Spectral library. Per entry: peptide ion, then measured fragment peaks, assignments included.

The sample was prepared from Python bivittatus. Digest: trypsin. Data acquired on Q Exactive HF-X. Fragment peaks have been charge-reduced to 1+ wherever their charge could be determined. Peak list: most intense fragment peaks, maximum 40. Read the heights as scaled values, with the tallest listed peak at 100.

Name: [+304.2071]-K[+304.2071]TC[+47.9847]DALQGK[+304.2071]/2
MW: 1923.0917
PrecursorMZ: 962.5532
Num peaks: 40
230.17 19
232.18 4
233.18 6
305.21 17 tag ion
388.29 11
451.32 27 y1
508.34 100 y2
618.39 6 y3-H2O
619.37 20 y3-NH3
636.40 73 y3
709.52 10 a1
737.52 83 b1
749.48 41 y4
794.53 4
810.57 4 a2
820.52 55 y5
838.56 35 b2
881.61 25
907.59 25
935.55 48 y6
946.46 4
1022.61 8
1086.54 8 y7
1104.58 84 b4
1132.58 7
1147.63 5 a5
1175.62 45 b5
1187.59 5 y8
1260.71 9 a6
1288.71 28 b6
1305.73 6
1416.76 18 b7
1619.89 6
1744.95 5
1749.96 10
1762.96 17
1766.97 58
1842.12 10
1906.08 15
1924.10 97 parent
How sure: 90%

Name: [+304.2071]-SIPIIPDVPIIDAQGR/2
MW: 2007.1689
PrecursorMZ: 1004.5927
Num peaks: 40
110.07 9
120.08 7
136.08 5
175.12 9 y1
183.15 7 int. IP-CO
211.14 9 int. IP
230.17 21
233.18 9
305.21 16 tag ion
323.23 16
374.24 7
388.29 7
392.25 70 b1
431.24 44 y4
441.23 7
451.32 53
477.34 23 a2
487.32 14 b2-H2O
505.33 69 b2
522.36 7
564.40 14
580.36 6
602.38 5 b3
677.49 7
687.47 7 a4
693.42 8
715.47 31 b4
800.56 5 a5
828.55 28 b5
840.49 9
869.48 20 y8
968.55 69 y9
978.51 5
1042.47 8
1180.63 70 y11
1293.71 14 y12
1503.85 100 y14
1616.94 6 y15
1847.04 23
1852.06 47
How sure: 99%

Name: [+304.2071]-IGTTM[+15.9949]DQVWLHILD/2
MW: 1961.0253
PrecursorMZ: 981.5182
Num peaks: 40
110.07 100 imm H
120.08 10
136.08 9
155.07 28
159.09 40 imm W
175.12 15
223.16 24 int. LH-CO
230.17 17
251.15 47 int. LH
305.21 19 tag ion
323.23 16
364.23 15 int. LHI
390.30 11 a1
418.30 29 b1
434.26 24
437.23 9 int. WLH
451.32 28
497.27 19 y4
533.33 18
576.37 10 b3
677.42 11 b4
875.48 13 b6-CH4SO
918.54 11
939.48 17 b6
956.51 11
1003.54 20 b7-CH4SO
1067.54 34 b7
1102.61 43 b8-CH4SO
1138.61 9 a8
1150.59 15
1166.61 82 b8
1288.69 18 b9-CH4SO
1352.68 43 b9
1401.77 26 b10-CH4SO
1431.76 33
1465.77 35 b10
1539.83 27
1602.83 28 b11
1803.93 12
1807.96 42
How sure: 99%